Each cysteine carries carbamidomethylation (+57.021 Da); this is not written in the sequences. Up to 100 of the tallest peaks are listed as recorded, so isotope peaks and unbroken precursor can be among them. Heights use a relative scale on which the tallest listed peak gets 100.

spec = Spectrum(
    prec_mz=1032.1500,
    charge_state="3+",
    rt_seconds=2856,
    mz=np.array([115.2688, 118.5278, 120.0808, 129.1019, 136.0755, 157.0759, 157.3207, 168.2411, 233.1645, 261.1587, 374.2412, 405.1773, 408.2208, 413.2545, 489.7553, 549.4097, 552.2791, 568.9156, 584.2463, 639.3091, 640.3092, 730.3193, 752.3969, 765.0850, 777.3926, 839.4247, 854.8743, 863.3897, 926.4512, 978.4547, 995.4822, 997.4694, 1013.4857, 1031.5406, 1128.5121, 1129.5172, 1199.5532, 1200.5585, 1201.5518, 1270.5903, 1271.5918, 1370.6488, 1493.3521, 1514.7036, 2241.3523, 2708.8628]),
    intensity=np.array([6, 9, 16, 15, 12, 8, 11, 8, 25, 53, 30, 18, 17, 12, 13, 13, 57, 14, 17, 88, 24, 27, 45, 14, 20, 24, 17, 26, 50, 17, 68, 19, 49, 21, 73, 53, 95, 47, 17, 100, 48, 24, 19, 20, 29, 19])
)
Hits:
#1 FLLYTNENPNN(deam)FQEVAADSSSISGSNFK (confidence 30%)
#2 FLLYTNENPN(deam)NFQEVAADSSSISGSNFK (confidence 30%)
#3 FLLYTNENPNNFQ(deam)EVAADSSSISGSNFK (confidence 20%)
#4 none of these (confidence 20%)
Peak identities (top candidate):
y3+	408.22
y5+	552.28
y6+	639.31
y8+	839.42
y9+	926.45
y10+	1013.49
y11+	1128.51
y12+	1199.55
y13+	1270.59
b2+	261.16
b3+	374.24
b6+	752.40
b8+	995.48
y1-H2O+	129.10
b8-NH3+	978.45
a2+	233.16
internal FQE	405.18
F immonium	120.08
Y immonium	136.08
y6+ 13C	640.31
y11+ 13C	1129.52
y12+ 13C	1200.56
y12+ 13C2	1201.55
y13+ 13C	1271.59

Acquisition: Source species: Homo sapiens. Enzyme used for proteolysis: trypsin. Dissociation method: HCD.